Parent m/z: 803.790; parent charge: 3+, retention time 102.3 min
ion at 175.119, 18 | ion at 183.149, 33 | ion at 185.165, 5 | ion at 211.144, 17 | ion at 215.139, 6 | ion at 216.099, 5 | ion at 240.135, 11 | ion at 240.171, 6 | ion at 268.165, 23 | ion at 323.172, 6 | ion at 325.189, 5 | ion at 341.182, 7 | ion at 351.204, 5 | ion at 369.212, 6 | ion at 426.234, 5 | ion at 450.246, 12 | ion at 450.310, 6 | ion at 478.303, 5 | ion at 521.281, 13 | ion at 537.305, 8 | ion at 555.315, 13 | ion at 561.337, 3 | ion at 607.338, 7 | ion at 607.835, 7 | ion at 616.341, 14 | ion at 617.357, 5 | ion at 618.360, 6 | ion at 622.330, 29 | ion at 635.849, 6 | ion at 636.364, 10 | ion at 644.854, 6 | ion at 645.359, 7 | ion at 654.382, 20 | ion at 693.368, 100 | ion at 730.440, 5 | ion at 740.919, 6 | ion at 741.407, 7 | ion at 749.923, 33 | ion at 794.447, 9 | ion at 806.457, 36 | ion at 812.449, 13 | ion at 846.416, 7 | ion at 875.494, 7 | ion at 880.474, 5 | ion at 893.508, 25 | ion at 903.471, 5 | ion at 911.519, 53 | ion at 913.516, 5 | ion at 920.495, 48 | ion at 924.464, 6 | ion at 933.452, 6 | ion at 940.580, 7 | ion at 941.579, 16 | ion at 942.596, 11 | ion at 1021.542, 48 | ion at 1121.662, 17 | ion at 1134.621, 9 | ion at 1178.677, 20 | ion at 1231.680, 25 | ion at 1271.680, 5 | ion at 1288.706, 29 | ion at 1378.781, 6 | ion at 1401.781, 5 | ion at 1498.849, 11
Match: EKPGSVTLVPIGPLTNIATAFQR (secure)
Formula: C109H181N29O32; Theoretical neutral mass: 2408.3427 Da; Explained intensity: 82%; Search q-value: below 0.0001; Order taken from the database: E1-L8, F21-Q22
Annotated peaks:
175.12,y1
183.15,internal PI-CO
211.14,internal PI
215.14,internal TL
216.10,internal TN
240.14,b2-H2O
268.17,internal PIG
341.18,b7-H2O++
369.21,internal GPLT
426.23,internal PLTN
450.25,y3
478.30,internal PIGPL
521.28,y4
555.32,internal PGSVTL
561.34,b11++
607.34,y11-H2O++
607.84,y11-NH3++
616.34,y11++
622.33,y5
635.85,y12-H2O++
644.85,y12++
645.36,y12++ 13C
693.37,y6
740.92,y14-H2O++
741.41,y14-NH3++
749.92,y14++
794.45,b8-H2O
806.46,y7
812.45,b8
893.51,b9-H2O
903.47,y8-NH3
911.52,b9
920.50,y8
1021.54,y9
1121.66,b11
1134.62,y10
1178.68,b12
1231.68,y11
1271.68,y12-NH3
1288.71,y12
1401.78,y13
1498.85,y14

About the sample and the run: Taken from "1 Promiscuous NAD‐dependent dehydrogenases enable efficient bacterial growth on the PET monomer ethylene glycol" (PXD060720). Species: Paracoccus denitrificans SD1. Recorded for this sample: material: cells. Proteolysis: trypsin. Setup: Orbitrap Exploris 480, HCD.